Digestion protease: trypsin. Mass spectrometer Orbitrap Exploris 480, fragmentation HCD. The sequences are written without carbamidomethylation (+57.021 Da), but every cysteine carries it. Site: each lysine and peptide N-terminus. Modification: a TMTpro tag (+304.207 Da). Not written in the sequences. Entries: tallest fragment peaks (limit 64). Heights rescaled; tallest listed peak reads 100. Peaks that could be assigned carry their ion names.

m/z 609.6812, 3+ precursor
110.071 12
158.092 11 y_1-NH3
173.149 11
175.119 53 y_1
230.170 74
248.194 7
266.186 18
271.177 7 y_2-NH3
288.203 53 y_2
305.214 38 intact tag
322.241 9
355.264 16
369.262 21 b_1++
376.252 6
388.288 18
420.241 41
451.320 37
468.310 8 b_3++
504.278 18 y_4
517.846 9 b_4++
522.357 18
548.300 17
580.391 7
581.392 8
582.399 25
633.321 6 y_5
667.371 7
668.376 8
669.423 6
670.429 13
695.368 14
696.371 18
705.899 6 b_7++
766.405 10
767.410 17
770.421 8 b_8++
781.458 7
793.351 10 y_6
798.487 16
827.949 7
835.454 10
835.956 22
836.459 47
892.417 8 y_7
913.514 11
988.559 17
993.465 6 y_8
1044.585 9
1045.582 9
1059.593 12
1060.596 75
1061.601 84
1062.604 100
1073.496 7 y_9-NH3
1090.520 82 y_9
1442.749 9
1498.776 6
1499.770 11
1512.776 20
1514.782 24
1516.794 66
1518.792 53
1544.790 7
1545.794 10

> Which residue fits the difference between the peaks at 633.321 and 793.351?
The separation is 160.030, consistent with cysteine (C) with carbamidomethylation at residue mass 160.031.

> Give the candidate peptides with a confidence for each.
  KPTVCESEIR (firm)